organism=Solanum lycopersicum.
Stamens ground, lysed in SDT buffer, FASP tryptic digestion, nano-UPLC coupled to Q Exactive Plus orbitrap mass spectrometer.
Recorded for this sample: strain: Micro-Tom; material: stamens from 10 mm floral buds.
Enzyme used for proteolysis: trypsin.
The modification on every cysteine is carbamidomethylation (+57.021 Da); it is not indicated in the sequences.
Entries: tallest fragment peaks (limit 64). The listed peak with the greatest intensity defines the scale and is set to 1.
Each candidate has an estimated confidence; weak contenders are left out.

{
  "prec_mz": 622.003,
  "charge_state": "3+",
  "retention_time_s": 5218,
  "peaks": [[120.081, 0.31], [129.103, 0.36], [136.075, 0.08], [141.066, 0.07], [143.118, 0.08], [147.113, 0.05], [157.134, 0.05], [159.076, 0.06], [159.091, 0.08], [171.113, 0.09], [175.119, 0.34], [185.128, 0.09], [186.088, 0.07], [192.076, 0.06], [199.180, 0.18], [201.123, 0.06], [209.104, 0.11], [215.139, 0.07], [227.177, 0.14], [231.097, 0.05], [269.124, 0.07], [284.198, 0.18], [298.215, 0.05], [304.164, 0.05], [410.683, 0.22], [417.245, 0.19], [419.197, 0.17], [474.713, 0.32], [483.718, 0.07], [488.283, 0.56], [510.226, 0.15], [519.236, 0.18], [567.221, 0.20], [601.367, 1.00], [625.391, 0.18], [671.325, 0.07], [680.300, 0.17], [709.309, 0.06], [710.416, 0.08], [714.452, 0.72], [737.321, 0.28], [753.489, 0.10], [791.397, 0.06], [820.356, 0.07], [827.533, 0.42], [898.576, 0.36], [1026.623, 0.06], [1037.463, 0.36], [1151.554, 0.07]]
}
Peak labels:
141.066,int GT-18
143.118,int LG-28
157.134,int AL-28
159.076,int GT
171.113,int LG
175.119,y1
185.128,int AL
199.180,int LI-28
209.104,b2
227.177,int LI
298.215,int ALI
304.164,y2
410.683,b9-18^2
417.245,y3
474.713,b10-18^2
483.718,b10^2
488.283,y4
510.226,b11-18^2
519.236,b11^2
567.221,b6
601.367,y5
680.300,b7
714.452,y6
737.321,b8
820.356,b9-18
827.533,y7
898.576,y8
1026.623,y9
1037.463,b11
Rank 1: AHGEGDLGTQALILALER, almost certain, 99%
Modified residues: none; Theoretical neutral mass: 1862.9850 Da; Cleavages seen: 13 of 17; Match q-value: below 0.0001